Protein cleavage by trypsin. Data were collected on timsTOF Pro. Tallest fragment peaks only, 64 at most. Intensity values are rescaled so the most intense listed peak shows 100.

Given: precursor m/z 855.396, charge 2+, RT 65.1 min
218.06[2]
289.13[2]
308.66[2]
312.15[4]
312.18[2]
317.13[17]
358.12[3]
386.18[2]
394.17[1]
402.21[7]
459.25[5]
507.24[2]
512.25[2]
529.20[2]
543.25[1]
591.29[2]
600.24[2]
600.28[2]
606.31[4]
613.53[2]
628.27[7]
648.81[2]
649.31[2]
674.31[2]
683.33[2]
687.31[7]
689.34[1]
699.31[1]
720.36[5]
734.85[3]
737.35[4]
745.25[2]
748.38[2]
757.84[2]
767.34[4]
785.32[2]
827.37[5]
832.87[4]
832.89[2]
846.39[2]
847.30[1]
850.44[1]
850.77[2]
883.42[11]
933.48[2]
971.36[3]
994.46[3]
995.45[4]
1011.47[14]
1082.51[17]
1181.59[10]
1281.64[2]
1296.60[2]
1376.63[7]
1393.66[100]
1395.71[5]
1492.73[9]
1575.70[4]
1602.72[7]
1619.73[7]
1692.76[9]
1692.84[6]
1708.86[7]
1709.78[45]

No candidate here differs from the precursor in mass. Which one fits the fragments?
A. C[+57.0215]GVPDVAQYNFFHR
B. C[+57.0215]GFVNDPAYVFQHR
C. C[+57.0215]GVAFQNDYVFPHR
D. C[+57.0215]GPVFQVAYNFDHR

Candidate A: C[+57.0215]GVPDVAQYNFFHR. b and y ion matches: 19 for A, 3 for B, 5 for C and 5 for D.

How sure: 99%
Fragment ions: 312.18 (y2+), 459.25 (y3+), 606.31 (y4+), 720.36 (y5+), 883.42 (y6+), 1011.47 (y7+), 1082.51 (y8+), 1181.59 (y9+), 591.29 (y9++), 1296.60 (y10+), 648.81 (y10++), 1393.66 (y11+), 1492.73 (y12+), 218.06 (b2+), 317.13 (b3+), 529.20 (b5+), 628.27 (b6+), 699.31 (b7+), 827.37 (b8+), 994.46 (y7-NH3+), 1376.63 (y11-NH3+), 289.13 (a3+), 600.28 (a6+), 846.39 (prec-H2O++), 1709.78 (prec+), 312.15 (int. VPD), 674.31 (int. PDVAQY)